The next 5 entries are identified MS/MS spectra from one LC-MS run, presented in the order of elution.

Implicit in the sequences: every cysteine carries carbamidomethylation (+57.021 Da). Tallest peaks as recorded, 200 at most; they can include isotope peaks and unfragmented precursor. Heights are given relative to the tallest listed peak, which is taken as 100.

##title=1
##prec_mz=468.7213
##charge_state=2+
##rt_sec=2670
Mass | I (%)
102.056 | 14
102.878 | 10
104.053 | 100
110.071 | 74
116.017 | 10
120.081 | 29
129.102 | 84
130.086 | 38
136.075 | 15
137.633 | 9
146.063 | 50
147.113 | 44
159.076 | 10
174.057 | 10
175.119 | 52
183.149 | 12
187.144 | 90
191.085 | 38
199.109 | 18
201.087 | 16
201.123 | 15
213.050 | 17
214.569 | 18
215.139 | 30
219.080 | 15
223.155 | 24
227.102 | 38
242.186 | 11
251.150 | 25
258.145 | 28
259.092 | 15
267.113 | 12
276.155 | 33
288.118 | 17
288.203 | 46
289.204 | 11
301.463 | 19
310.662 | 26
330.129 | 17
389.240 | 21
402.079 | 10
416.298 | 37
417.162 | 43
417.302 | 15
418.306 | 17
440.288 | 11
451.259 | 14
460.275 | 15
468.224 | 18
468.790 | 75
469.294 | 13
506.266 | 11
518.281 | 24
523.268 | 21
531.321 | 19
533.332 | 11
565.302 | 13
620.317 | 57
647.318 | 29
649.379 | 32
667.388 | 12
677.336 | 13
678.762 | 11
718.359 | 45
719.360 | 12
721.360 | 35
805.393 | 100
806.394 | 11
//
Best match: MSAEEIEK - 99%
Mass error: +1.1 ppm
Explained intensity: 38%
Peak labels: 147.113 y1, 276.155 y2, 389.240 y3, 518.281 y4, 647.318 y5, 718.359 y6, 805.393 y7, 219.080 b2, 129.102 y1-H2O, 130.086 y1-NH3, 258.145 y2-H2O, 191.085 a2, 288.118 SAE internal, 330.129 AEE internal, 417.162 SAEE internal, 102.056 Imm-E, 104.053 Imm-M, 719.360 y6 iso1, 806.394 y7 iso1

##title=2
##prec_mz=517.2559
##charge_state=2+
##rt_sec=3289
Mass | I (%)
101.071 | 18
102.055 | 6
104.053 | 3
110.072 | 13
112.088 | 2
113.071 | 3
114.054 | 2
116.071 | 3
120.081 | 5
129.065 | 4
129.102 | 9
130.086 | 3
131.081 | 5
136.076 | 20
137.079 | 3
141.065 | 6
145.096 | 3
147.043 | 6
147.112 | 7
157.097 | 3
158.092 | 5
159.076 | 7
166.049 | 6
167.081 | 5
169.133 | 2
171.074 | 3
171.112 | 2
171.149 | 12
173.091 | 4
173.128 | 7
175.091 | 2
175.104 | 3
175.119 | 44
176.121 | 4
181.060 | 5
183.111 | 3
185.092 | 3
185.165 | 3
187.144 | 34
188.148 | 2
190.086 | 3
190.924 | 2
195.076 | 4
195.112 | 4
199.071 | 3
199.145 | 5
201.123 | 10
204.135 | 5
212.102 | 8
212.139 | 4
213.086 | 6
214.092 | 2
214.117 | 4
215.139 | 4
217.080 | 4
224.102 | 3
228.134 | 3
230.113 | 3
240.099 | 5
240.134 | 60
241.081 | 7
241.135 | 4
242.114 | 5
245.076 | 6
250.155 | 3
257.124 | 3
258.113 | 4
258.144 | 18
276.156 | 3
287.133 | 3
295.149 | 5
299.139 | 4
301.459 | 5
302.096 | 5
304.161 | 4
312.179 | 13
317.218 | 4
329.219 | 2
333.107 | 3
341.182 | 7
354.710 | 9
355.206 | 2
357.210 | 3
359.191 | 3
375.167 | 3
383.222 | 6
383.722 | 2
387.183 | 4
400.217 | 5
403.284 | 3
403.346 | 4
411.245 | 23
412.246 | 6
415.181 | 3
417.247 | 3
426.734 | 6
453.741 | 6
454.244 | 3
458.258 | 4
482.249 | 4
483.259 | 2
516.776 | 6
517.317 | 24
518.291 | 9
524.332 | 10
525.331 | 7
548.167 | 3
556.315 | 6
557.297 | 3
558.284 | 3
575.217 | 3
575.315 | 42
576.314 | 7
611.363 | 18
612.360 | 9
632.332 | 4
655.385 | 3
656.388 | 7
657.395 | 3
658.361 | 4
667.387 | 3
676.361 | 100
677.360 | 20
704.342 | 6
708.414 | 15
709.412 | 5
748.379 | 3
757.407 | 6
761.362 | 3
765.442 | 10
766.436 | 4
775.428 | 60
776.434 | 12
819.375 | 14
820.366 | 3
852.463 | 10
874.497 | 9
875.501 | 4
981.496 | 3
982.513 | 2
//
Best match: TLDGELEEK - 90%
Mass error: -0.3 ppm
Explained intensity: 10%
Peak labels: 147.112 y1, 276.156 y2, 704.342 y6, 819.375 y7, 215.139 b2, 387.183 b4, 129.102 y1-H2O, 130.086 y1-NH3, 258.144 y2-H2O, 187.144 a2, 359.191 a4, 102.055 Imm-E, 188.148 a2 iso1

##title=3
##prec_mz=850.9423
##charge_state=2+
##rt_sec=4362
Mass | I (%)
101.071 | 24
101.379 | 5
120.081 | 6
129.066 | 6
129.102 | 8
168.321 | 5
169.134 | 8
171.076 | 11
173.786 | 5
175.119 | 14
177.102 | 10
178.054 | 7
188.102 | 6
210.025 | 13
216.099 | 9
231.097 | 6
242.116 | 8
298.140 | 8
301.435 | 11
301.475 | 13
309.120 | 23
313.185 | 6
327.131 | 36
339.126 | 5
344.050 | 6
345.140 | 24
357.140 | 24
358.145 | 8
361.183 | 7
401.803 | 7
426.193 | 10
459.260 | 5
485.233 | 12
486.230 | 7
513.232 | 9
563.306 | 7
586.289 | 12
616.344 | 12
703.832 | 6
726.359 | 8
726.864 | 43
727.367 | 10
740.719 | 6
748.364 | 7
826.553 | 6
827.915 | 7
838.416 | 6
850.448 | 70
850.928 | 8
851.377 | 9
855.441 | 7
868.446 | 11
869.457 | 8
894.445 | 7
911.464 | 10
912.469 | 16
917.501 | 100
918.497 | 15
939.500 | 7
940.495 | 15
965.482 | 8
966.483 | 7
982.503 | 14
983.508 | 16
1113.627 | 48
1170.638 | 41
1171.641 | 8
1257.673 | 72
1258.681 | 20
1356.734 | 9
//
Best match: ESQVSGPVPGTVTVTSR - 90%
Mass error: -2.4 ppm
Explained intensity: 43%
Peak labels: 175.119 y1, 563.306 y5, 917.501 y9, 459.260 y9²⁺, 1113.627 y11, 1170.638 y12, 1257.673 y13, 1356.734 y14, 345.140 b3, 327.131 b3-H2O, 426.193 b4-H2O, 513.232 b5-H2O, 101.071 Imm-Q, 918.497 y9 iso1, 1171.641 y12 iso1, 1258.681 y13 iso1

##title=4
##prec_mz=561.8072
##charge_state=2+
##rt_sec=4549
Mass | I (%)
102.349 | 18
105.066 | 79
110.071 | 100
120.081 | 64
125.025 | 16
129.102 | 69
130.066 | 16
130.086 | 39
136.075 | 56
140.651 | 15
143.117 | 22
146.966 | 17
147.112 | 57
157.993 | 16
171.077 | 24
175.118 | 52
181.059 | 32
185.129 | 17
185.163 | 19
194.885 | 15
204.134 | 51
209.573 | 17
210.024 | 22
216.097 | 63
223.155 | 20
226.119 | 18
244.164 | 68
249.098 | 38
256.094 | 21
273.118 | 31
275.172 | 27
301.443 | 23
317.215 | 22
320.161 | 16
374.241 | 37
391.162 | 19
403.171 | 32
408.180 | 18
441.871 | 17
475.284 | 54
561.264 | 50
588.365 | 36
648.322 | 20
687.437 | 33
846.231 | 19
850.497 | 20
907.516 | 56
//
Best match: SQGYVLTGIGK - 90%
Mass error: -7.3 ppm
Explained intensity: 43%
Peak labels: 147.112 y1, 204.134 y2, 317.215 y3, 374.241 y4, 475.284 y5, 588.365 y6, 687.437 y7, 850.497 y8, 907.516 y9, 216.097 b2, 273.118 b3, 648.322 b6, 129.102 y1-H2O, 130.086 y1-NH3, 256.094 b3-NH3, 320.161 GYV internal, 136.075 Imm-Y

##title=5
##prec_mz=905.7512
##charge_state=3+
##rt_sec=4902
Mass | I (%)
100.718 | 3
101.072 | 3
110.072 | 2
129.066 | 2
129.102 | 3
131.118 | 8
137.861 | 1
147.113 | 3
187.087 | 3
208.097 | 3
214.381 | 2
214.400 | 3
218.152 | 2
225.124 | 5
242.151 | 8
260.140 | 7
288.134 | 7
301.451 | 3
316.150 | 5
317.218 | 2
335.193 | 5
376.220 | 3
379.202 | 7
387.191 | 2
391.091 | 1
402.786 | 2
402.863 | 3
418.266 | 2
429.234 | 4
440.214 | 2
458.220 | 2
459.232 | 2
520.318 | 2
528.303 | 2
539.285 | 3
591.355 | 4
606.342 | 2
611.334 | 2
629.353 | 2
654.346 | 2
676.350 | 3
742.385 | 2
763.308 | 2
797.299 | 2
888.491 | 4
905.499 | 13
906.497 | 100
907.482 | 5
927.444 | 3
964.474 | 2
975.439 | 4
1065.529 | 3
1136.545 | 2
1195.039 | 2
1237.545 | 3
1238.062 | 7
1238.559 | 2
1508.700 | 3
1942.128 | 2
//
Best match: LQSGDTFQCAVMHEALHNHYTQK - 90%
Mass error: -0.4 ppm
Explained intensity: 15%
Protein: IgG heavy chain (IGHG, L8B180)
Peak labels: 147.113 y1, 376.220 y3, 539.285 y4, 676.350 y5, 927.444 y7, 1508.700 y12, 1237.545 y21²⁺, 242.151 b2, 129.102 y1-H2O, 975.439 y16-NH3²⁺, 225.124 b2-NH3, 101.072 Imm-Q, 110.072 Imm-H

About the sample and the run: The specimen is from Sus scrofa domesticus. Proteins were cut into peptides with trypsin. Instrument = Q Exactive HF; fragmentation = HCD.